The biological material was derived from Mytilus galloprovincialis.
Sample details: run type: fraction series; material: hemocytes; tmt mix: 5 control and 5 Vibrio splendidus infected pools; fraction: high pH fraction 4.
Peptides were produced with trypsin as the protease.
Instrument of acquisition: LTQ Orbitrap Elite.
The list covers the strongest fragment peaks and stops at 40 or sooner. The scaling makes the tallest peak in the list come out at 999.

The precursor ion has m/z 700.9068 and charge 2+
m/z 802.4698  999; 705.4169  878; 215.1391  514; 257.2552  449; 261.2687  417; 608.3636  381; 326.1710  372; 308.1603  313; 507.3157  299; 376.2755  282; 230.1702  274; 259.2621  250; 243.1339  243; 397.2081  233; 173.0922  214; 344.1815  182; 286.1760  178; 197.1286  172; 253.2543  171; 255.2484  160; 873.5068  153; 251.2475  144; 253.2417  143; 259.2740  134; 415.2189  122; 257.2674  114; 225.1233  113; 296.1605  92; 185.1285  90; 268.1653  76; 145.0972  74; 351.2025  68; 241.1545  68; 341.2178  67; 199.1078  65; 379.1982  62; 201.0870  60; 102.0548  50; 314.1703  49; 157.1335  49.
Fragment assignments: 376.2755 [y1 +K[+229.1629]], 507.3157 [y2 +M], 608.3636 [y3 +T], 705.4169 [y4 +P], 802.4698 [y5 +P], 873.5068 [y6 +A], 243.1339 [b2 +EI], 344.1815 [b3 +T], 415.2189 [b4 +A], 225.1233 [b2-H2O], 326.1710 [b3-H2O], 397.2081 [b4-H2O], 102.0548 [a1], 215.1391 [a2], 145.0972 [internal TA-CO], 157.1335 [internal AL-CO], 173.0922 [internal TA], 185.1285 [internal AL], 199.1078 [internal PT], 268.1653 [internal ITA-H2O], 286.1760 [internal ITA], 296.1605 [internal PPT], 230.1702 [tag ion]
Top hit: EITALAPPTMK[+229.1629]
Match probability: 99%
Modifications: a TMT 6/10/11-plex tag on K11; Molecular formula: C60[13C]4H110N13[15N]O18S; Calculated monoisotopic mass: 1399.7948 Da; Explained intensity: 68%; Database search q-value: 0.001; Order not shown by the fragments: E1-I2